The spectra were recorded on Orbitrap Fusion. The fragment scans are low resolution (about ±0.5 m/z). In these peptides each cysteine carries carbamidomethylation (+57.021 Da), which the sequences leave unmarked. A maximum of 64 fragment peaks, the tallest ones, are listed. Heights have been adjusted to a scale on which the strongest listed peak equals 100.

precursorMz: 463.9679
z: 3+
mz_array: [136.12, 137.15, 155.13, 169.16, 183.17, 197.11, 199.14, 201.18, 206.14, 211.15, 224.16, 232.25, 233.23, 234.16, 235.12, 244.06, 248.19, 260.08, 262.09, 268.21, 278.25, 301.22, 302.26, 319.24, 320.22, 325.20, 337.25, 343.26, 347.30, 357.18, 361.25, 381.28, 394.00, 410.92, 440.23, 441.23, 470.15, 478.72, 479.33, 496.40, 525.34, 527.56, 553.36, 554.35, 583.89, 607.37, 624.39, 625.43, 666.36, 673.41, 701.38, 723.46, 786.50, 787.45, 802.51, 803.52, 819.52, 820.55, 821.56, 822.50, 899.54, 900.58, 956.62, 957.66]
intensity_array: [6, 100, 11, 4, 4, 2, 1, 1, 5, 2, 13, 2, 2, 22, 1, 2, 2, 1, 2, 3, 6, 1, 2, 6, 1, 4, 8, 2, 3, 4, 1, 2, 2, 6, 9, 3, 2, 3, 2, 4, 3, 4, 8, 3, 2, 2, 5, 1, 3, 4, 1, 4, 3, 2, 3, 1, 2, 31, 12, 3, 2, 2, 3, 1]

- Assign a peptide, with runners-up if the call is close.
  SK[+8.0142]LPK[+8.0142]PVQDLIK[+8.0142] [99%]

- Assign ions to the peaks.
  155.13 y_1; 268.21 y_2; 381.28 y_3; 624.39 y_5; 723.46 y_6; 820.55 y_7; 410.92 y_7++; 956.62 y_8; 527.56 y_9++; 583.89 y_10++; 224.16 b_2; 337.25 b_3; 169.16 b_3++; 137.15 y_1-H2O; 607.37 y_5-NH3; 802.51 y_7-H2O; 206.14 b_2-H2O; 319.24 b_3-H2O; 553.36 b_5-NH3 or b_10-NH3++; 625.43 y_5 isotope; 803.52 y_7-H2O isotope; 821.56 y_7 isotope; 957.66 y_8 isotope

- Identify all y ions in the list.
  y1, y2, y3, y5, y6, y7, y8, y9 and y10.

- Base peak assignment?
  The peak at m/z 137.15 comes from y_1-H2O, that is, the last residue (K), charge 1+ after loss of water.

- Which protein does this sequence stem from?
  Poly [ADP-ribose] polymerase 1 (PARP1, P09874), residues 663 to 674.